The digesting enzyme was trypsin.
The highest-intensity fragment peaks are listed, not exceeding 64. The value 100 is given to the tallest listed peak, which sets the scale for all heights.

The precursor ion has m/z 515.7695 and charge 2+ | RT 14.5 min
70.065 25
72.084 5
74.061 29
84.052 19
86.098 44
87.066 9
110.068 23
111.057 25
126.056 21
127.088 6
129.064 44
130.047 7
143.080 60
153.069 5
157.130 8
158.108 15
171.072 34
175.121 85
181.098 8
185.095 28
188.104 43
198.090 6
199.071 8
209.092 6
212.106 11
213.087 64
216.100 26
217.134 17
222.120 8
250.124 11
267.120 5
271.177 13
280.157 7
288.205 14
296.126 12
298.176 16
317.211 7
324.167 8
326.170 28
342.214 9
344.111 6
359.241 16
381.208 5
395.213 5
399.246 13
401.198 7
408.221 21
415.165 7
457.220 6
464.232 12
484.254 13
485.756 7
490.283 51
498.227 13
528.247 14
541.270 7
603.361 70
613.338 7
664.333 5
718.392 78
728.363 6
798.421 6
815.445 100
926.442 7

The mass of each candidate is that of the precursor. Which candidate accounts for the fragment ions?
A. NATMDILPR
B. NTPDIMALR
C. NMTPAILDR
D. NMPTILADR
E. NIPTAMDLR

B, NTPDIMALR.

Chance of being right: 99%
Fragment matches: 70.07 [imm. P]; 74.06 [imm. T]; 86.10 [imm. L/I]; 175.12 [y_1]; 185.10 [internal PD-CO]; 188.10 [a_2]; 198.09 [b_2-H2O]; 199.07 [b_2-NH3]; 213.09 [internal PD]; 216.10 [b_2]; 271.18 [y_2-NH3]; 288.21 [y_2]; 296.13 [b_3-NH3]; 326.17 [internal PDI]; 342.21 [y_3-NH3]; 359.24 [y_3]; 408.22 [y_7 2+]; 457.22 [internal PDIM]; 490.28 [y_4]; 528.25 [internal PDIMA]; 541.27 [b_5]; 603.36 [y_5]; 718.39 [y_6]; 798.42 [y_7-NH3]; 815.45 [y_7]